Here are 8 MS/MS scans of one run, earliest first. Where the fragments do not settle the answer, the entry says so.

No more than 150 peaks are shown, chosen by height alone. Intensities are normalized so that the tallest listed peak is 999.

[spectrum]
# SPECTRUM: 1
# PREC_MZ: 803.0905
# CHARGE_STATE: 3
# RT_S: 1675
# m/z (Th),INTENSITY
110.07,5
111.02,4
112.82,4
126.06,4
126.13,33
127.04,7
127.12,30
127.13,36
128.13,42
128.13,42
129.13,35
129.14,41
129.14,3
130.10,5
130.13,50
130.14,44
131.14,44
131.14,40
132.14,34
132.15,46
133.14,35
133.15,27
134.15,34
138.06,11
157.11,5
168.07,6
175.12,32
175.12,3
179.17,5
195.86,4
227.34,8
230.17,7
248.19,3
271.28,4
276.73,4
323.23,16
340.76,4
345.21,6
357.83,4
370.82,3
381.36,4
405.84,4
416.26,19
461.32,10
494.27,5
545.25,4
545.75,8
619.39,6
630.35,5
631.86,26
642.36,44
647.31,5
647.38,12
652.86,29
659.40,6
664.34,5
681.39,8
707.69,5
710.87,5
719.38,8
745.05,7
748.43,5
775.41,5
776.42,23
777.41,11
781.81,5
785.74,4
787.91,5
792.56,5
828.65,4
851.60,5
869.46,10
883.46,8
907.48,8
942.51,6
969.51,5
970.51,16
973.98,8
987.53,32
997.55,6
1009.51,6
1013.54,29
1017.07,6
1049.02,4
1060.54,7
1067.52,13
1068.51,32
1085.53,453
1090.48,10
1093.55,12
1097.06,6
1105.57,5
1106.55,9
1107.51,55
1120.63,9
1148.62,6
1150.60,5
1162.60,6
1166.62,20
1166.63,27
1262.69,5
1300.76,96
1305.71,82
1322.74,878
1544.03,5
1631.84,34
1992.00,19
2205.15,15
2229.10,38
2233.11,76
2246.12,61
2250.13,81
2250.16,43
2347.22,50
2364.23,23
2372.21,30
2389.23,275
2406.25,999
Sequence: [+304.2071]-RGEEGHDPK[+304.2071]EPEQLR and a sodium ion in place of a proton (+21.982 Da), position not fixed by the fragments (0.90)
Protein: Heterogeneous nuclear ribonucleoprotein A3 (Hnrnpa3, Q6URK4)
Organism: Rattus norvegicus
Interpreted peaks: 175.12 = y1; 416.26 = y3; 642.36 = y5; 1322.74 = y8; 719.38 = y9^2; 787.91 = y10^2; 1631.84 = y11; 973.98 = y14^2; 461.32 = b1; 647.38 = b3; 776.42 = b4; 970.51 = b6; 1085.53 = b7; 883.46 = b10^2; 1992.00 = b12; 1060.54 = b13^2; 157.11 = y1-H2O; 1305.71 = y8-NH3; 652.86 = y8-H2O^2; 710.87 = y9-NH3^2; 630.35 = b3-NH3; 1067.52 = b7-H2O; 1068.51 = b7-NH3; 619.39 = a3; 748.43 = a4; 942.51 = a6; 681.39 = internal PK[+304.2071]E[+21.9819]; 907.48 = internal PK[+304.2071]E[+21.9819]PE; 110.07 = imm H; 126.13 = reporter; 127.12 = reporter; 127.13 = reporter; 128.13 = reporter; 128.13 = reporter; 129.13 = reporter; 129.14 = reporter; 129.14 = reporter; 130.13 = reporter; 130.14 = reporter; 131.14 = reporter; 131.14 = reporter; 132.14 = reporter; 132.15 = reporter; 133.14 = reporter; 133.15 = reporter; 134.15 = reporter

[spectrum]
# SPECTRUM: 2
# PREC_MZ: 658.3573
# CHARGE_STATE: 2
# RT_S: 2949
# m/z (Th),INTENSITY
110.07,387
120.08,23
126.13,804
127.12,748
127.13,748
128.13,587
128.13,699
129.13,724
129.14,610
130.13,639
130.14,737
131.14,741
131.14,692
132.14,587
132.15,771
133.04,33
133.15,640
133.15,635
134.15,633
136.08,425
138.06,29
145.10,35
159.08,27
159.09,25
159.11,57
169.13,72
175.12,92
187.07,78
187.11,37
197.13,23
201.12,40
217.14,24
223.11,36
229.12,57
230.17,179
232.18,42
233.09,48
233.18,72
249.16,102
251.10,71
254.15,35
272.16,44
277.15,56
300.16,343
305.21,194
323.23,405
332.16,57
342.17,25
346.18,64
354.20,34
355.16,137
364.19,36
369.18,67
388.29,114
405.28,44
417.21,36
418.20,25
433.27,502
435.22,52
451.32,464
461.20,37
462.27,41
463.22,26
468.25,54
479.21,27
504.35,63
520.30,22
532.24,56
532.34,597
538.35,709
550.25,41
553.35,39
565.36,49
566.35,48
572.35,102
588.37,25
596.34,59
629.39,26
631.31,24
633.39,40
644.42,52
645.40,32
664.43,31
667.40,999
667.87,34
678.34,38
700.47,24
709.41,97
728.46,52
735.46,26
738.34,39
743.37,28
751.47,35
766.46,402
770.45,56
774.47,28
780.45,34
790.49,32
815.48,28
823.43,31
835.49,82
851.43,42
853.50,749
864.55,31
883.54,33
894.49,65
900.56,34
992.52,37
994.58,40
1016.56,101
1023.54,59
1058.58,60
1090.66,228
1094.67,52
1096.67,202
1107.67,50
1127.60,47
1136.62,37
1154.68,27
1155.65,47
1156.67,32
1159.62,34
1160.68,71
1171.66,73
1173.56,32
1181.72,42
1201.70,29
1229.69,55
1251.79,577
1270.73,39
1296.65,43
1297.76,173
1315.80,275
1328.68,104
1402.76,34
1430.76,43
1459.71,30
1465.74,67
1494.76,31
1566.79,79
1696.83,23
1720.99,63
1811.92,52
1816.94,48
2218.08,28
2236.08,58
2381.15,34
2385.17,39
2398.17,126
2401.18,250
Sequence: ADLYSVESK[+304.2071] (0.99)
Chemical formula: C52[13C]7H95N11[15N]2O20
Matched intensity: 65%
Bonds covered: 7 of 8
Protein: Omega-amidase NIT2 (Nit2, Q497B0)
Organism: Rattus norvegicus
Interpreted peaks: 451.32 = y1; 538.35 = y2; 667.40 = y3; 766.46 = y4; 853.50 = y5; 1016.56 = y6; 187.07 = b2; 300.16 = b3; 463.22 = b4; 550.25 = b5; 835.49 = y5-H2O; 532.24 = b5-H2O; 631.31 = b6-H2O; 159.08 = a2; 272.16 = a3; 435.22 = a4; 346.18 = internal LYS-H2O; 364.19 = internal LYS; 479.21 = internal DLYS; 136.08 = imm Y; 305.21 = cleaved tag; 126.13 = reporter; 127.12 = reporter; 127.13 = reporter; 128.13 = reporter; 128.13 = reporter; 129.13 = reporter; 129.14 = reporter; 130.13 = reporter; 130.14 = reporter; 131.14 = reporter; 131.14 = reporter; 132.14 = reporter; 132.15 = reporter; 133.15 = reporter; 133.15 = reporter; 134.15 = reporter

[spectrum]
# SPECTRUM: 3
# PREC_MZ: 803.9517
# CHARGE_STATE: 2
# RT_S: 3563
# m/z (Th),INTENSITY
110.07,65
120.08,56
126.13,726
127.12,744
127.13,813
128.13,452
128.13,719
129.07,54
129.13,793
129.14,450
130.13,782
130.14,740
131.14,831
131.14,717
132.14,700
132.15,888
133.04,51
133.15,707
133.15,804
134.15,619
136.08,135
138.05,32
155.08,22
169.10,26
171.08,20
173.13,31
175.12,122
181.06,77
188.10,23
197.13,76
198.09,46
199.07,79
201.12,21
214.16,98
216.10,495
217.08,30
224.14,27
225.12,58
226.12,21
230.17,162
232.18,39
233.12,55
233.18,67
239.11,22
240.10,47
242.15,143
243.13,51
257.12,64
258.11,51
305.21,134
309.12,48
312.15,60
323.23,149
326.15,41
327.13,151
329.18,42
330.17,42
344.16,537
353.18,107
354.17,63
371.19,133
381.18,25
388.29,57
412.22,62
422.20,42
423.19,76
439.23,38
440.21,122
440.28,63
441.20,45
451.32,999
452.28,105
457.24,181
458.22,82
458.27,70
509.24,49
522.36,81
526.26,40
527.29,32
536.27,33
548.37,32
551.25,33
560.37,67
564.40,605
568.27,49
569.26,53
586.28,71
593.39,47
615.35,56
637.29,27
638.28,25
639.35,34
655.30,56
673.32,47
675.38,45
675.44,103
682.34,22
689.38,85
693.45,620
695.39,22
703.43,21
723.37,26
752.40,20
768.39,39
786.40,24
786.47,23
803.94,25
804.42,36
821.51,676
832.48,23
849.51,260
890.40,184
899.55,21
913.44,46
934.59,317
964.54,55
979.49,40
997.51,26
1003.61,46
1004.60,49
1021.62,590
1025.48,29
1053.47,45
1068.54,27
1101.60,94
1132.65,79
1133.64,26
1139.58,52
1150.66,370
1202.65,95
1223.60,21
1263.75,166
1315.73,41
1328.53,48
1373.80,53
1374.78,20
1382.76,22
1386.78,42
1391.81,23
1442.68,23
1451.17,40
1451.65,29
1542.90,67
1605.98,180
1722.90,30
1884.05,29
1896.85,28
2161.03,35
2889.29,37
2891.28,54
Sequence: SQQLESLQEIK[+304.2071] (0.99)
Chemical formula: C63[13C]7H120N16[15N]2O24
Matched intensity: 81%
Bonds covered: 9 of 10
Protein: Rab GTPase-binding effector protein 1 (Rabep1, O35550)
Organism: Rattus norvegicus
Interpreted peaks: 451.32 = y1; 564.40 = y2; 693.45 = y3; 821.51 = y4; 934.59 = y5; 1021.62 = y6; 1150.66 = y7; 1263.75 = y8; 1391.81 = y9; 216.10 = b2; 344.16 = b3; 457.24 = b4; 586.28 = b5; 673.32 = b6; 786.40 = b7; 675.44 = y3-H2O; 1003.61 = y6-H2O; 1004.60 = y6-NH3; 1132.65 = y7-H2O; 1133.64 = y7-NH3; 1373.80 = y9-H2O; 1374.78 = y9-NH3; 198.09 = b2-H2O; 199.07 = b2-NH3; 326.15 = b3-H2O; 327.13 = b3-NH3; 439.23 = b4-H2O; 440.21 = b4-NH3; 568.27 = b5-H2O; 569.26 = b5-NH3; 655.30 = b6-H2O; 768.39 = b7-H2O; 188.10 = a2; 173.13 = internal SL-CO; 201.12 = internal SL; 214.16 = internal QL-CO; 217.08 = internal ES; 225.12 = internal LE-H2O; 240.10 = internal QE-H2O; 242.15 = internal QL; 243.13 = internal LE; 257.12 = internal QQ; 258.11 = internal QE; 312.15 = internal LES-H2O; 329.18 = internal SLQ; 330.17 = internal LES; 353.18 = internal QLE-H2O; 371.19 = internal QLE; 458.22 = internal QLES; 305.21 = cleaved tag; 126.13 = reporter; 127.12 = reporter; 127.13 = reporter; 128.13 = reporter; 128.13 = reporter; 129.13 = reporter; 129.14 = reporter; 130.13 = reporter; 130.14 = reporter; 131.14 = reporter; 131.14 = reporter; 132.14 = reporter; 132.15 = reporter; 133.15 = reporter; 133.15 = reporter; 134.15 = reporter

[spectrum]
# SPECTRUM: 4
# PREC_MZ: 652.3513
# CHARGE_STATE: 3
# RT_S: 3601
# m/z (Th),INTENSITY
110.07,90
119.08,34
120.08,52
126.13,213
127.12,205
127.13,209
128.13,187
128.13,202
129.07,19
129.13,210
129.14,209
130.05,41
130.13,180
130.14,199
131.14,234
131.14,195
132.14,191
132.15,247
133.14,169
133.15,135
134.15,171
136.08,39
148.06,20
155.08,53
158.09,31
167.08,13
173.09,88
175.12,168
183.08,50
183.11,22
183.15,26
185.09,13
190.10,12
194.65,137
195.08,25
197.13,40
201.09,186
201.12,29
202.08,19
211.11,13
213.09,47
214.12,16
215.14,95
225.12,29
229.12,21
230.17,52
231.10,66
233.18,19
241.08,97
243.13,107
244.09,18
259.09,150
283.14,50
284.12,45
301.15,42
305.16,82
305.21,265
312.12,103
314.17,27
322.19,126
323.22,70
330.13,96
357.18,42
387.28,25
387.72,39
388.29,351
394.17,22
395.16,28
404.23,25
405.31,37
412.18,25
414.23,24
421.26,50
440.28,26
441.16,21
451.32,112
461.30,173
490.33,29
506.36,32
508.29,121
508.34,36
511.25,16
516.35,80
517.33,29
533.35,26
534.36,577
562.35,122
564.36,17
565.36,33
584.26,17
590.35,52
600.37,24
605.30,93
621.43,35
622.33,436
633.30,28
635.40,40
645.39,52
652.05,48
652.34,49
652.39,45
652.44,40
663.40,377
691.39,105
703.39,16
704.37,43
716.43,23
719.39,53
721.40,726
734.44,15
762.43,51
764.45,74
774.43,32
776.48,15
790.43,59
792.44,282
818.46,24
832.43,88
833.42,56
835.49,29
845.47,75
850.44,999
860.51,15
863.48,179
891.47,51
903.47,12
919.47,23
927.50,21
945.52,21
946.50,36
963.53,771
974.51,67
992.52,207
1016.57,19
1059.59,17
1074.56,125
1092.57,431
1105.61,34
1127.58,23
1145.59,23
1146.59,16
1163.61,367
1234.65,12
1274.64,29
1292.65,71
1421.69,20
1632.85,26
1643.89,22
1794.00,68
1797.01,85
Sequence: TK[+304.2071]EEAELEVNSVFR (0.99)
Chemical formula: C79[13C]7H140N20[15N]2O29
Matched intensity: 81%
Bonds covered: 13 of 13
Protein: UMP-CMP kinase 2, mitochondrial (Cmpk2, D3ZC63)
Organism: Rattus norvegicus
Interpreted peaks: 175.12 = y1; 322.19 = y2; 421.26 = y3; 508.29 = y4; 622.33 = y5; 721.40 = y6; 850.44 = y7; 963.53 = y8; 1092.57 = y9; 1163.61 = y10; 1292.65 = y11; 1421.69 = y12; 927.50 = y13^2; 534.36 = b2; 663.40 = b3; 792.44 = b4; 863.48 = b5; 992.52 = b6; 1105.61 = b7; 1234.65 = b8; 158.09 = y1-NH3; 305.16 = y2-NH3; 404.23 = y3-NH3; 605.30 = y5-NH3; 703.39 = y6-H2O; 704.37 = y6-NH3; 832.43 = y7-H2O; 833.42 = y7-NH3; 945.52 = y8-H2O; 946.50 = y8-NH3; 1074.56 = y9-H2O; 1145.59 = y10-H2O; 1274.64 = y11-H2O; 516.35 = b2-H2O; 517.33 = b2-NH3; 645.39 = b3-H2O; 774.43 = b4-H2O; 387.72 = b4-H2O^2; 845.47 = b5-H2O; 974.51 = b6-H2O; 506.36 = a2; 635.40 = a3; 764.45 = a4; 835.49 = a5; 173.09 = internal EA-CO; 183.08 = internal EA-H2O; 201.09 = internal EA; 201.12 = internal EV-CO; 202.08 = internal NS; 211.11 = internal EV-H2O; 214.12 = internal VN; 215.14 = internal EL-CO; 225.12 = internal EL-H2O; 229.12 = internal EV; 231.10 = internal EE-CO; 241.08 = internal EE-H2O; 243.13 = internal EL; 259.09 = internal EE; 283.14 = internal VNS-H2O; 301.15 = internal VNS; 312.12 = internal EEA-H2O; 314.17 = internal AEL; 330.13 = internal EEA; 562.35 = internal K[+304.2071]E; 691.39 = internal K[+304.2071]EE; 762.43 = internal K[+304.2071]EEA; 120.08 = imm F; 305.21 = cleaved tag; 126.13 = reporter; 127.12 = reporter; 127.13 = reporter; 128.13 = reporter; 128.13 = reporter; 129.13 = reporter; 129.14 = reporter; 130.13 = reporter; 130.14 = reporter; 131.14 = reporter; 131.14 = reporter; 132.14 = reporter; 132.15 = reporter; 133.14 = reporter; 133.15 = reporter; 134.15 = reporter

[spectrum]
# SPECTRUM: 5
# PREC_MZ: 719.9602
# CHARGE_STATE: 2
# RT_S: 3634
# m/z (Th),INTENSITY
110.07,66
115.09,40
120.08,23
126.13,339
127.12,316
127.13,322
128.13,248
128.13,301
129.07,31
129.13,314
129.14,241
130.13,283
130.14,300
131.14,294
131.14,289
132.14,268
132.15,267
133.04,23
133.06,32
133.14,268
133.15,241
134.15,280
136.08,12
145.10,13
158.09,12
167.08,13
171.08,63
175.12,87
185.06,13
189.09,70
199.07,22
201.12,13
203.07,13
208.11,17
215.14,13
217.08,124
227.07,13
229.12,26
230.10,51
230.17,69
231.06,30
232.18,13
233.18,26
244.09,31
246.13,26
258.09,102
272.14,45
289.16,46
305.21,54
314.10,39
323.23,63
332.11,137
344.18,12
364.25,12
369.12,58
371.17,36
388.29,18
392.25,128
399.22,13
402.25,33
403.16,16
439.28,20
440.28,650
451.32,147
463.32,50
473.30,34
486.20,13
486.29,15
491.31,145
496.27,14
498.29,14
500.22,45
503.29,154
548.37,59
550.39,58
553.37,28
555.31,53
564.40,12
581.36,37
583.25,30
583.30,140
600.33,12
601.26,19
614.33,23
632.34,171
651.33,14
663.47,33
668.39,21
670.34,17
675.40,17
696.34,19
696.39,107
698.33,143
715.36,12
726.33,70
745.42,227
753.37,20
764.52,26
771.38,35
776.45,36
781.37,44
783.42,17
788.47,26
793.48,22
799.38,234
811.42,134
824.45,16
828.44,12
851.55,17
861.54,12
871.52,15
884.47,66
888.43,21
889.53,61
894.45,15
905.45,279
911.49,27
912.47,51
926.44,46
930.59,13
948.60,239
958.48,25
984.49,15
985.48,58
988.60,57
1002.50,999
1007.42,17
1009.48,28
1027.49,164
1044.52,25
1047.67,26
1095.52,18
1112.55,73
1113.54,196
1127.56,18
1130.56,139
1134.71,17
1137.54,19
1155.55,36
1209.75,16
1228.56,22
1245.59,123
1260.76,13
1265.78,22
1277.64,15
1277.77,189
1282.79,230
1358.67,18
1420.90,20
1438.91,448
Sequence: [+304.2071]-SVPSTLVK[+304.2071] (0.90)
Chemical formula: C53[13C]14H117N11[15N]4O18
Matched intensity: 46%
Bonds covered: 7 of 7
Termini: one end was not made by the enzyme
Interpreted peaks: 451.32 = y1; 550.39 = y2; 663.47 = y3; 764.52 = y4; 851.55 = y5; 948.60 = y6; 1047.67 = y7; 392.25 = b1; 491.31 = b2; 675.40 = b4; 776.45 = b5; 889.53 = b6; 988.60 = b7; 930.59 = y6-H2O; 473.30 = b2-H2O; 871.52 = b6-H2O; 364.25 = a1; 463.32 = a2; 861.54 = a6; 1438.91 = p; 305.21 = cleaved tag; 126.13 = reporter; 127.12 = reporter; 127.13 = reporter; 128.13 = reporter; 128.13 = reporter; 129.13 = reporter; 129.14 = reporter; 130.13 = reporter; 130.14 = reporter; 131.14 = reporter; 131.14 = reporter; 132.14 = reporter; 132.15 = reporter; 133.14 = reporter; 133.15 = reporter; 134.15 = reporter

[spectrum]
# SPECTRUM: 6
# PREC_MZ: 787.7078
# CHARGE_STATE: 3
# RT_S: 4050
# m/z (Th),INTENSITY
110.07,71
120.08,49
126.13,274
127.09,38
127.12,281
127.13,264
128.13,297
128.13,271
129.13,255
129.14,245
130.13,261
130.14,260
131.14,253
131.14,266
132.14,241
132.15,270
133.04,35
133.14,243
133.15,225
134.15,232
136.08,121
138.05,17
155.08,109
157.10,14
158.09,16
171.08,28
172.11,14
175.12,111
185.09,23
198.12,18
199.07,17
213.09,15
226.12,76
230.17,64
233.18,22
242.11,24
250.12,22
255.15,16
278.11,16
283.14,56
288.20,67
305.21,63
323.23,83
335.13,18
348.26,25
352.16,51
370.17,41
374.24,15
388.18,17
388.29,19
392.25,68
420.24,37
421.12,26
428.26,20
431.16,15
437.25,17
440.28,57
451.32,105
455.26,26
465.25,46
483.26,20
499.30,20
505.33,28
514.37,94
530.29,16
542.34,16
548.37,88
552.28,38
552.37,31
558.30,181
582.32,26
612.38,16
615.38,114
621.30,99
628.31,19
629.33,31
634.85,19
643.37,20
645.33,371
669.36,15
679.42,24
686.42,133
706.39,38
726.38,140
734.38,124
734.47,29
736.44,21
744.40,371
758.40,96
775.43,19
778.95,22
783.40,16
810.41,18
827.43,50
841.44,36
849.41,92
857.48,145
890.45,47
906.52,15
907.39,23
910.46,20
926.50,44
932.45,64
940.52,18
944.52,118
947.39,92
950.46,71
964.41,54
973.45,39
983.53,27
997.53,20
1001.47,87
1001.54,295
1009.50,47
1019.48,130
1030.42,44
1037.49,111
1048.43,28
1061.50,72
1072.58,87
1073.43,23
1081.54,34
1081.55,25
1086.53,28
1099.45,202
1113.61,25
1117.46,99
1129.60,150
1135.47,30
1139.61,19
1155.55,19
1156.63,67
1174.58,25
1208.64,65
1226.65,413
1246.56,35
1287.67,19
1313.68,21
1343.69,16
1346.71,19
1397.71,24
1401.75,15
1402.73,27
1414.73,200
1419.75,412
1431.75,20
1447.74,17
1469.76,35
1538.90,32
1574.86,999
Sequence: [+304.2071]-SC[+57.0215]S[+79.9663]IDTSPGAGSLVSPASQR (0.99)
Chemical formula: C87[13C]7H159N26[15N]2O38PS
Matched intensity: 62%
Bonds covered: 14 of 19
Protein: LIM domain kinase 1 (Limk1, P53669)
Organism: Rattus norvegicus
Interpreted peaks: 175.12 = y1; 558.30 = y5; 645.33 = y6; 744.40 = y7; 857.48 = y8; 944.52 = y9; 1001.54 = y10; 1072.58 = y11; 1129.60 = y12; 1226.65 = y13; 1313.68 = y14; 1414.73 = y15; 392.25 = b1; 552.28 = b2; 947.39 = b5; 1048.43 = b6; 1135.47 = b7; 158.09 = y1-NH3; 628.31 = y6-NH3; 420.24 = y8-H2O^2; 926.50 = y9-H2O; 983.53 = y10-H2O; 1208.64 = y13-H2O; 1397.71 = y15-NH3; 621.30 = b3-H3PO4; 734.38 = b4-H3PO4; 849.41 = b5-H3PO4; 950.46 = b6-H3PO4; 1030.42 = b6-H2O; 1037.49 = b7-H3PO4; 1117.46 = b7-H2O; 127.09 = internal PG-CO; 155.08 = internal PG; 157.10 = internal SP-CO; 185.09 = internal SP; 226.12 = internal PGA; 242.11 = internal SPG; 283.14 = internal PGAG; 370.17 = internal PGAGS; 483.26 = internal PGAGSL; 133.04 = imm C(cam); 305.21 = cleaved tag; 126.13 = reporter; 127.12 = reporter; 127.13 = reporter; 128.13 = reporter; 128.13 = reporter; 129.13 = reporter; 129.14 = reporter; 130.13 = reporter; 130.14 = reporter; 131.14 = reporter; 131.14 = reporter; 132.14 = reporter; 132.15 = reporter; 133.14 = reporter; 133.15 = reporter; 134.15 = reporter

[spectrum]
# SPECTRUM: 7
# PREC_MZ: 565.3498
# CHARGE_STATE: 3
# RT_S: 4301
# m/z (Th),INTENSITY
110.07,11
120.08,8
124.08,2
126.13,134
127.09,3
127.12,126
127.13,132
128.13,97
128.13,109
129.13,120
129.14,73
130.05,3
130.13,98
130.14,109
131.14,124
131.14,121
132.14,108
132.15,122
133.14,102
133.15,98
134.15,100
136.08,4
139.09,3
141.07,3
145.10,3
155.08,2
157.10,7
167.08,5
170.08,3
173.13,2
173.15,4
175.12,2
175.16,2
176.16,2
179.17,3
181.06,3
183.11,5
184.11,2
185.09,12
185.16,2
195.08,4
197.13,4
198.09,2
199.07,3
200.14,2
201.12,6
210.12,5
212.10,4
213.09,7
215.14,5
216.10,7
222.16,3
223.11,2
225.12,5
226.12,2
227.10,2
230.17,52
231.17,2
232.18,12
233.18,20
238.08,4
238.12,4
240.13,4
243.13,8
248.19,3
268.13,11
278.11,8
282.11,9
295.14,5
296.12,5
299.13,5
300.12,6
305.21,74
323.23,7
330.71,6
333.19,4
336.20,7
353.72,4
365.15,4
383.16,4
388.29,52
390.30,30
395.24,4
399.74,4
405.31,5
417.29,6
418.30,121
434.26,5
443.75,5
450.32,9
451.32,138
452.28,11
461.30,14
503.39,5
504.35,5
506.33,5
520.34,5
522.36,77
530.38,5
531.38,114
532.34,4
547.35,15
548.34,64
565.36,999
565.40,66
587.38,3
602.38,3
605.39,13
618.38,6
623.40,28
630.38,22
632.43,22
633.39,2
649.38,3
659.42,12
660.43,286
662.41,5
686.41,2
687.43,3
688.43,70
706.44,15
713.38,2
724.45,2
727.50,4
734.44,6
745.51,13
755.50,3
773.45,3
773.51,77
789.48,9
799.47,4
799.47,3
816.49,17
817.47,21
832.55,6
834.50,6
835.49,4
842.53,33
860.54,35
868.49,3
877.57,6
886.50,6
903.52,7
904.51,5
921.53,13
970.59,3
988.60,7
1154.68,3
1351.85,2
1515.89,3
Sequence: [+304.2071]-IIELSQT[-18.0106]TAK[+304.2071] (0.55) / [+304.2071]-IIELSQTT[-18.0106]AK[+304.2071] (0.30)
The site of the modification is ambiguous.
Protein: Neural cell adhesion molecule 2 (Ncam2, Q6RKB3)
Organism: Rattus norvegicus
Interpreted peaks, taking the likeliest candidate: 451.32 = y1; 522.36 = y2; 623.40 = y3; 706.44 = y4; 353.72 = y4^2; 834.50 = y5; 921.53 = y6; 418.30 = b1; 531.38 = b2; 660.43 = b3; 773.51 = b4; 860.54 = b5; 988.60 = b6; 504.35 = y2-H2O; 605.39 = y3-H2O; 688.43 = y4-H2O; 816.49 = y5-H2O; 817.47 = y5-NH3; 903.52 = y6-H2O; 904.51 = y6-NH3; 755.50 = b4-H2O; 842.53 = b5-H2O; 970.59 = b6-H2O; 1154.68 = b8-H2O; 390.30 = a1; 503.39 = a2; 632.43 = a3; 745.51 = a4; 832.55 = a5; 157.10 = internal T[-18.0106]T-CO; 167.08 = internal T[-18.0106]T-H2O; 173.13 = internal LS-CO; 183.11 = internal LS-H2O; 184.11 = internal QT[-18.0106]-CO; 185.09 = internal T[-18.0106]T; 198.09 = internal SQ-H2O; 201.12 = internal LS; 212.10 = internal QT[-18.0106]; 215.14 = internal IE-CO; 216.10 = internal SQ; 225.12 = internal IE-H2O; 243.13 = internal IE; 299.13 = internal SQT[-18.0106]; 305.21 = cleaved tag; 126.13 = reporter; 127.12 = reporter; 127.13 = reporter; 128.13 = reporter; 128.13 = reporter; 129.13 = reporter; 129.14 = reporter; 130.13 = reporter; 130.14 = reporter; 131.14 = reporter; 131.14 = reporter; 132.14 = reporter; 132.15 = reporter; 133.14 = reporter; 133.15 = reporter; 134.15 = reporter

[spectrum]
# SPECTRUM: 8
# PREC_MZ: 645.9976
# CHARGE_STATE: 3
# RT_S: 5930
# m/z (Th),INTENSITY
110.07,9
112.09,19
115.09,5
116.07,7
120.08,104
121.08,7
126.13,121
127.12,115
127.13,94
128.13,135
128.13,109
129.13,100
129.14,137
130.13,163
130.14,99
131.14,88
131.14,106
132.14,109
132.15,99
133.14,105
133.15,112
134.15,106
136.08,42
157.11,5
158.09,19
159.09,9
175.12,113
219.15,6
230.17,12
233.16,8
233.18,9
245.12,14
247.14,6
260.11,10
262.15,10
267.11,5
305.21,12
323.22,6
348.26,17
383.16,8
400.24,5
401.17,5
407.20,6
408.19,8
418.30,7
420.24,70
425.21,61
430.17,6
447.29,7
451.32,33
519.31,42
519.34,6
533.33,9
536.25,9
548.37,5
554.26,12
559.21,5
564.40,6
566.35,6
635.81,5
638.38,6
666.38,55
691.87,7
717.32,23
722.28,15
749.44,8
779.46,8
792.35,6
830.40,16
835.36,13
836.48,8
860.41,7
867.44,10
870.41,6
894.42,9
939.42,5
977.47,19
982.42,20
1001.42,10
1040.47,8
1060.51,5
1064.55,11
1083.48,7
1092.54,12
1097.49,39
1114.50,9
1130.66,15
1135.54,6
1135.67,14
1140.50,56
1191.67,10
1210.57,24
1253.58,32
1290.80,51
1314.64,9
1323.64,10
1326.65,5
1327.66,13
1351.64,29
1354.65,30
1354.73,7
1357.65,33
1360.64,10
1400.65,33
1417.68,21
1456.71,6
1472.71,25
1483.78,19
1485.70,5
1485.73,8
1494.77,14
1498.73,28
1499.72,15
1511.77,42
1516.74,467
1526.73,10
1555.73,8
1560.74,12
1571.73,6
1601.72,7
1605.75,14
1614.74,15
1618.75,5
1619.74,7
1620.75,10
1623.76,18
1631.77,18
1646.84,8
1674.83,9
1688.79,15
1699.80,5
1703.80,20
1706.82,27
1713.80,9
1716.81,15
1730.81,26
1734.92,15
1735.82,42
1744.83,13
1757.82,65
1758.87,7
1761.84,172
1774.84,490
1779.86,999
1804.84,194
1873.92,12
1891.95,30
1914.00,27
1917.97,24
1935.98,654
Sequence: none found

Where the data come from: The biological material was derived from Rattus norvegicus. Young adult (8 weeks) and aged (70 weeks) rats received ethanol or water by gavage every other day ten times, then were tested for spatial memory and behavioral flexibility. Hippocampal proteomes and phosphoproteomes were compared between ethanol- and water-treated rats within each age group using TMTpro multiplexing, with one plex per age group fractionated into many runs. The sample: material: hippocampus; time: young adult (8 weeks old at start); tmt mix: ethanol gavage and water gavage rats; fraction: 12. Protease for the digest: trypsin. Mass spectrometer used: Q Exactive HF.